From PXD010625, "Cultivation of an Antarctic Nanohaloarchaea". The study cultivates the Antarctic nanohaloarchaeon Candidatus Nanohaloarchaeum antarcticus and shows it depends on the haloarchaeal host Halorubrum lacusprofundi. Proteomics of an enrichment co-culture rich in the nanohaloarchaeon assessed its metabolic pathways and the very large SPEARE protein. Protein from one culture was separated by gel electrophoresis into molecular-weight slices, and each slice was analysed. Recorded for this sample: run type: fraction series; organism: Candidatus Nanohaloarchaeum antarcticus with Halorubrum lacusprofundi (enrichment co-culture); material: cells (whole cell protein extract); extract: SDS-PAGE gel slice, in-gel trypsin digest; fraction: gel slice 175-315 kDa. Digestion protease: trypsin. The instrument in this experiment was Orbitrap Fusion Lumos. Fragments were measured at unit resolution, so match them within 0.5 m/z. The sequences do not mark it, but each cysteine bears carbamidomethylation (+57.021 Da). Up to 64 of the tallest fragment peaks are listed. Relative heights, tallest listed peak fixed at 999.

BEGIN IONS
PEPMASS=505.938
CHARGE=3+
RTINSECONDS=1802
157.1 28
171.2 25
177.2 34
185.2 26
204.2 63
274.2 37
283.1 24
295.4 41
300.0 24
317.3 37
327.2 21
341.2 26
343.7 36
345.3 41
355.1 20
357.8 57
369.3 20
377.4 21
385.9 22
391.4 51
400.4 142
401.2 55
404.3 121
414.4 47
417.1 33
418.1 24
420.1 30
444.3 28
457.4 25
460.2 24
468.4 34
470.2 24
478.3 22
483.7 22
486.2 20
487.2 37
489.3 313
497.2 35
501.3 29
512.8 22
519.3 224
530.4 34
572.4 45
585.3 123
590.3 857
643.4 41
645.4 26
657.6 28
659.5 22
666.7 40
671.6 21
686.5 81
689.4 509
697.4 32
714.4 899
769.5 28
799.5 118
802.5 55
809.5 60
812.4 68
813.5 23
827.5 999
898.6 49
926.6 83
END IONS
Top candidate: AIREDELVADSLGK
ID confidence: 0.99
Bond coverage: 11 of 13 | Precursor neutral mass: 1514.792 Da
Marked peaks: b(2) 185.2; y(2) 204.2; y(3) 317.3; b(3) 341.2; y(7)²⁺ 345.3; y(4) 404.3; b(4) 470.2; y(5) 519.3; y(6)-H2O 572.4; b(5) 585.3; y(6) 590.3; a(6) 686.5; y(7) 689.4; b(6)-NH3 697.4; b(6) 714.4; a(7) 799.5; y(8) 802.5; b(7)-H2O 809.5; b(7) 827.5; b(8) 926.6